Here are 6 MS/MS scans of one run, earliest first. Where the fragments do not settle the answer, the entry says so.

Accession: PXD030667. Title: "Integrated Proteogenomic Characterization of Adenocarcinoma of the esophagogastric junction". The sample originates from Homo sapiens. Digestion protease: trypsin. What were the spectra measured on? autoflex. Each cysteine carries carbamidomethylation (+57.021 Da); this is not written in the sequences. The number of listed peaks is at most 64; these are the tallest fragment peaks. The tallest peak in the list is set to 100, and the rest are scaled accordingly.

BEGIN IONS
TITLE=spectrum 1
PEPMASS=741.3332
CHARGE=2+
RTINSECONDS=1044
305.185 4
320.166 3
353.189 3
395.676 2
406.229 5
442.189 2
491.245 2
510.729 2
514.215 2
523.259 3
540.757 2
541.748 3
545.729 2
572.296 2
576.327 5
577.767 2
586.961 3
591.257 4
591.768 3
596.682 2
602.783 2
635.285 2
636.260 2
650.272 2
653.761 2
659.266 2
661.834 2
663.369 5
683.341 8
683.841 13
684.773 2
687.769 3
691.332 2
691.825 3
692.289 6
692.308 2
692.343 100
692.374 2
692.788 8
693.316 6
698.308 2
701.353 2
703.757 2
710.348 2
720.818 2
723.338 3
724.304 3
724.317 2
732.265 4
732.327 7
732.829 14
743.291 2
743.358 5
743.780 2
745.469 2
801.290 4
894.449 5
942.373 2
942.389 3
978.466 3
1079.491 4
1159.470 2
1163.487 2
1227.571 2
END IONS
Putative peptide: RYS[Phospho]TSGSSGLTTGK
Estimated probability: 55%
Runners-up: RYST[Phospho]SGSSGLTTGK (confidence 40%)
Organism: Homo sapiens
Observed mass: 1480.652 Da
Identified fragments (top candidate):
305.185 y3+
406.229 y4+
576.327 y6+
663.369 y7+
894.449 y10+
320.166 b2+
732.265 b6+
1227.571 y13-H3PO4+
801.290 b7-H2O+
978.466 b10-H3PO4+
1079.491 b11-H3PO4+
1159.470 b11-H2O+
659.266 b13-H2O++
692.343 parent-H3PO4++
732.327 parent-H2O++
732.829 parent-NH3++

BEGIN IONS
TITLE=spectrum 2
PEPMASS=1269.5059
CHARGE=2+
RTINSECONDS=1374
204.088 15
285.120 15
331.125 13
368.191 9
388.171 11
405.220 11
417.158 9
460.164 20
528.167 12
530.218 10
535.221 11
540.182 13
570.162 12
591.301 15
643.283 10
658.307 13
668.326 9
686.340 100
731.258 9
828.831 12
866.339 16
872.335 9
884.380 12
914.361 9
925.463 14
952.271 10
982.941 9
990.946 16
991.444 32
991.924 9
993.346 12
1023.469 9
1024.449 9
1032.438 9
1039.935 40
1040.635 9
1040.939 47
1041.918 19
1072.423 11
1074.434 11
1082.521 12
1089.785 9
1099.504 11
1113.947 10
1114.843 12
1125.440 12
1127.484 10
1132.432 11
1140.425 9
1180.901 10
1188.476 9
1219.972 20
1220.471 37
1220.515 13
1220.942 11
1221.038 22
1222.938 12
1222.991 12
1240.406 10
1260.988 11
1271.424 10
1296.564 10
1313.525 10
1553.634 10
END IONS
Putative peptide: EDSQPGEQNDQGETGS[Phospho]LPGQQEK
Estimated probability: 55%
Observed mass: 2536.997 Da
Identified fragments:
686.340 y6+
1553.634 y14+
1039.935 y19++
460.164 b4+
668.326 y6-H2O+
925.463 y9-H3PO4+
990.946 y19-H3PO4++
1220.515 parent-H3PO4++
1260.988 parent-NH3++
331.125 int(DSQ)
991.444 y19-H3PO4++ iso1

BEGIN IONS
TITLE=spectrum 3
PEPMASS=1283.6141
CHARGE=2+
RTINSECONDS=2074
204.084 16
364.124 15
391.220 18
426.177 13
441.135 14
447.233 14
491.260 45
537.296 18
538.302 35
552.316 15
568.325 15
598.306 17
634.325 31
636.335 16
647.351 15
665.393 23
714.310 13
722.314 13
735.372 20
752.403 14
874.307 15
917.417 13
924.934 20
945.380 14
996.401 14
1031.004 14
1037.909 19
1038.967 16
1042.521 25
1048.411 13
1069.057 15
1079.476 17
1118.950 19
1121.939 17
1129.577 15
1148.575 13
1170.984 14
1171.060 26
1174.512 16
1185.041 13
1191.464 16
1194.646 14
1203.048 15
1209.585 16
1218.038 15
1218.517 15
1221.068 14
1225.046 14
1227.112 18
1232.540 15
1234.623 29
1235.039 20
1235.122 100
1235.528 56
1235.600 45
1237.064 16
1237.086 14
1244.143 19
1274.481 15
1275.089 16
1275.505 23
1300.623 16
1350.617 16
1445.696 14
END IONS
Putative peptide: KT[Phospho]PVKEPNSENVDISSGGGVTGWK
Estimated probability: 50%
Runners-up: KTPVKEPNS[Phospho]ENVDISSGGGVTGWK (confidence 5%)
Observed mass: 2565.214 Da
Identified fragments (top candidate):
491.260 y4+
647.351 y6+
1031.004 y20++
634.325 b5+
665.393 b6-H3PO4+
1234.623 parent-H3PO4++
1275.089 parent-NH3++

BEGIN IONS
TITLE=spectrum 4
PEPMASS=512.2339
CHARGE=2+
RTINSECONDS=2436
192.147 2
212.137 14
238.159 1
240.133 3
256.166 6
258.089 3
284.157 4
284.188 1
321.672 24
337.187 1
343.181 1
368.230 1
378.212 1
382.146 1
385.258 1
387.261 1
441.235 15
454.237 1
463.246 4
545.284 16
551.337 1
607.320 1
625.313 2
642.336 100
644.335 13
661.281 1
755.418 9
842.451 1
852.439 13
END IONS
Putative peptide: T[Phospho]SLPCIPR
Estimated probability: 90%
Runners-up: TS[Phospho]LPCIPR (confidence 10%)
Intensity explained: 69%
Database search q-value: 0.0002
Organism: Homo sapiens
Observed mass: 1022.453 Da
Identified fragments (top candidate):
385.258 y3+
545.284 y4+
642.336 y5+
321.672 y5++
755.418 y6+
378.212 y6++
842.451 y7+
368.230 y3-NH3+
625.313 y5-NH3+
284.157 b3-H3PO4+
463.246 parent-H3PO4++
258.089 int(PC)

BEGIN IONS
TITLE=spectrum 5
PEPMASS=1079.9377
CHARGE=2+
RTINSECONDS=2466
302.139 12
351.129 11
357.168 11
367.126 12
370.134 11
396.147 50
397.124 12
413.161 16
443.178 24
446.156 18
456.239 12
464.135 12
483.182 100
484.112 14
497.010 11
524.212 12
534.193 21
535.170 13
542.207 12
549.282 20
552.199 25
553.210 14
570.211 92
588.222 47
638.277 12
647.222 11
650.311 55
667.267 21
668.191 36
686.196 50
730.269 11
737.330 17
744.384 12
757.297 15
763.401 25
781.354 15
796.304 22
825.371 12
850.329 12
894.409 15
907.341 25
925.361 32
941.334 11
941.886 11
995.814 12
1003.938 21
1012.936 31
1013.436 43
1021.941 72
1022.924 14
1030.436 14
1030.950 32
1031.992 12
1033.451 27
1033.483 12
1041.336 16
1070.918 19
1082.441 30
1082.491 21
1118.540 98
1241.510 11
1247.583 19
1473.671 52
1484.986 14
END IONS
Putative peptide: GESSAS[Phospho]SPEEPEEITCLEK
Estimated probability: 35%
Runners-up: GESSASS[Phospho]PEEPEEITCLEK (confidence 25%); GESS[Phospho]ASSPEEPEEITCLEK (confidence 25%)
Organism: Homo sapiens
Observed mass: 2157.861 Da
Identified fragments (top candidate):
650.311 y5+
763.401 y6+
1118.540 y9+
1247.583 y10+
1473.671 y12+
737.330 y12++
686.196 b7+
1041.336 b10+
894.409 y16-H3PO4++
588.222 b7-H3PO4+
668.191 b7-H2O+
1030.950 parent-H3PO4++
1070.918 parent-H2O++
443.178 int(SPEE)

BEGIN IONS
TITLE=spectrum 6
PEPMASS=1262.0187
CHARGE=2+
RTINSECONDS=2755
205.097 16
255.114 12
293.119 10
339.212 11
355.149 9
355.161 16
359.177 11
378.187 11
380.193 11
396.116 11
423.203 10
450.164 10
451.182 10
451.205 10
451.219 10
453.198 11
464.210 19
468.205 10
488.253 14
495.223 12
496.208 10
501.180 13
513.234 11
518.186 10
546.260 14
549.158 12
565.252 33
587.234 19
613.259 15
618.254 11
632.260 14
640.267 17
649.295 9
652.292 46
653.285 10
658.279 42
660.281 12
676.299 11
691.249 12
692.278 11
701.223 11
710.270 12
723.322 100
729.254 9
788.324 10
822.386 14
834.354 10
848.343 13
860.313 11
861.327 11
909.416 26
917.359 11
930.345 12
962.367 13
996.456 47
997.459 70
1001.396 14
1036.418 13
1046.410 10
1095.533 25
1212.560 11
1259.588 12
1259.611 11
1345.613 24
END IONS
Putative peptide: T[Phospho]SLDNYSDTTSYVSSVASTSSDR
Estimated probability: 30%
Runners-up: TSLDNYS[Phospho]DTTSYVSSVASTSSDR (confidence 25%); TS[Phospho]LDNYSDTTSYVSSVASTSSDR (confidence 20%); TSLDNYSDT[Phospho]TSYVSSVASTSSDR (confidence 10%)
Organism: Homo sapiens
Observed mass: 2522.023 Da
Identified fragments (top candidate):
464.210 y4+
565.252 y5+
652.292 y6+
723.322 y7+
822.386 y8+
909.416 y9+
996.456 y10+
1095.533 y11+
1345.613 y13+
513.234 b5-H3PO4+
676.299 b6-H3PO4+
451.219 int(TSYV)
453.198 int(TTSY)